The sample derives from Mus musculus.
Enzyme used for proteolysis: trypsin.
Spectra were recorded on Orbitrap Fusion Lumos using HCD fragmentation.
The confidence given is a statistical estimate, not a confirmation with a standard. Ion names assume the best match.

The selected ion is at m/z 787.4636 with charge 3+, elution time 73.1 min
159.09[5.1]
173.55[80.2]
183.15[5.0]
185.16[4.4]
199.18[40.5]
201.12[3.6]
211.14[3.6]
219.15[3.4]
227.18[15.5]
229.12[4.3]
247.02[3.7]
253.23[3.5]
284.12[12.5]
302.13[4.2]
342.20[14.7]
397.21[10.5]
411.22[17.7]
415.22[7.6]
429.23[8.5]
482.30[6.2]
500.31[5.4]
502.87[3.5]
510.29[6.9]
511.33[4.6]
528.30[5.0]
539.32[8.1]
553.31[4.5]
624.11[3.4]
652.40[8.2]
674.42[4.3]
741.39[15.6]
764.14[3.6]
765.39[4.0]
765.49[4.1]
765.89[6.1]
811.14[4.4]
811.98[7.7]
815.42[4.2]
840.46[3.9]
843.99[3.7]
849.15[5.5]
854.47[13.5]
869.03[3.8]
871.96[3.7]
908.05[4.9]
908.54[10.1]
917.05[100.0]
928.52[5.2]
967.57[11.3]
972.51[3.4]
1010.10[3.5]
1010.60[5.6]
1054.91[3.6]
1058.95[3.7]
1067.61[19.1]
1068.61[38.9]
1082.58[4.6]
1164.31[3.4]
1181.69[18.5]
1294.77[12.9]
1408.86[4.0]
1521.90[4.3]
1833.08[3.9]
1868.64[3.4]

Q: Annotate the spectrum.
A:
- y4, 553.31
- y6 +ST, 741.39
- y7 +L, 854.47
- y9 +TL, 1068.61
- y10 +L, 1181.69
- y11 +L, 1294.77
- y13 +NL, 1521.90
- y14^2+ +T, 811.98
- y16 +PL, 1833.08
- y16^2+, 917.05
- y18^2+ +SV, 1010.10
- y19^2+ +D, 1067.61
- b2 +LI, 227.18
- b3 +D, 342.20
- b4 +S, 429.23
- b5 +V, 528.30
- y16-H2O^2+, 908.05
- y16-NH3^2+, 908.54
- b4-H2O, 411.22
- b5-H2O, 510.29
- a2, 199.18
- a5, 500.31
- int(PL-CO), 183.15
- int(LS), 201.12
- int(PL), 211.14
- int(ID), 229.12
- int(DSV-H2O), 284.12
- int(DSV), 302.13
- int(IDSV), 415.22
- int(PLTNL), 539.32
- int(PLTNLL), 652.40
- y18^2+ M+1, 1010.60

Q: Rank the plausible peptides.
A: LIDSVPLTNLLLTLLSTSYRK (99%)

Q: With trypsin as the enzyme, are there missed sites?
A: missed=1; after R20.

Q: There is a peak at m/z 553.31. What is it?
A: m/z: 553.31 | Ion: y4 | Description: the last 4 residues (SYRK), charge 1+

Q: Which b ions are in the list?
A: b2, b3, b4 and b5.